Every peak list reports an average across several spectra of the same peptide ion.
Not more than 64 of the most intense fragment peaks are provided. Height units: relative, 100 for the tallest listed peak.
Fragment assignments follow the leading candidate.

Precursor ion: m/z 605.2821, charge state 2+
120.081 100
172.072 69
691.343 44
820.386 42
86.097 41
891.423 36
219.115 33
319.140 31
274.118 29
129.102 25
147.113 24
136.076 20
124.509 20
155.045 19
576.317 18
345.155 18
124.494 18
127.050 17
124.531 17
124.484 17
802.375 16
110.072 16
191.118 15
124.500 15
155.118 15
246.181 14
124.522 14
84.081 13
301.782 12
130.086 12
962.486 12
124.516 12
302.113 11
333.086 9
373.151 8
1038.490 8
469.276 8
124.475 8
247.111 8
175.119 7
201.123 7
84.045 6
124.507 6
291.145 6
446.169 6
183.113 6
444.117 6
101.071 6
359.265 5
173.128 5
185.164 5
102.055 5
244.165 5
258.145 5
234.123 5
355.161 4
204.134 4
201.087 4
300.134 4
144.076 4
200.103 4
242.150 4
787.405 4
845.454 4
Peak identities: 120.081 is imm. F, 172.072 is b2, 691.343 is y6, 820.386 is y7, 86.097 is imm. L/I, 891.423 is y8, 219.115 is internal FA, 319.140 is b3, 274.118 is internal C[Carbamidomethyl]I, 129.102 is y1-H2O, 147.113 is y1, 155.045 is b2-NH3, 576.317 is y5, 802.375 is y7-H2O, 191.118 is internal FA-CO, 246.181 is y2, 84.081 is imm. K-NH3, 130.086 is y1-NH3, 302.113 is b3-NH3, 333.086 is internal N[Deamidated]GC[Carbamidomethyl], 373.151 is b4-NH3, 1038.490 is y9, 84.045 is imm. E-H2O, 291.145 is a3, 446.169 is internal N[Deamidated]GC[Carbamidomethyl]I, 359.265 is y3, 102.055 is imm. E, 201.087 is internal AE, 144.076 is a2
Potential peptides:
#1 GNFAEN[Deamidated]GC[Carbamidomethyl]IVK [99%]
Formula: C51H80N14O18S | Theoretical neutral mass: 1208.5496 Da | Matched intensity: 66% | Backbone bonds with an ion: 8 of 10 | Protein: Dihydroxy-acid dehydratase (ilvD, P05791) | Position in protein: 427-437

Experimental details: Sample species: Escherichia coli. Fragment ions were generated by HCD.